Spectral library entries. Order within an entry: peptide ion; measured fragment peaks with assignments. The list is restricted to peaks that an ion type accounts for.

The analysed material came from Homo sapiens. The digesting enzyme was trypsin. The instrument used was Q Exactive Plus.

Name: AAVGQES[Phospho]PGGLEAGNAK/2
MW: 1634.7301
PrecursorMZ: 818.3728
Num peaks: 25
129.101 159 y1-H2O
130.084 62 y1-NH3
143.082 121 b2
147.112 147 y1
186.086 200 GQ internal
218.150 154 y2
242.149 145 b3
285.154 121 VGQ internal
299.170 73 b4
332.192 77 y3
389.213 262 y4
460.250 429 y5
491.749 120 y11-H3PO4^2
556.272 130 b6
589.292 307 y6
625.294 77 b7-H3PO4
648.810 223 y14-H3PO4^2
698.342 177 y15-H3PO4^2
702.375 107 y7
759.393 238 y8
816.424 241 y9
913.470 999 y10
982.494 245 y11-H3PO4
1111.535 501 y12-H3PO4
1296.617 286 y14-H3PO4
Confidence: secure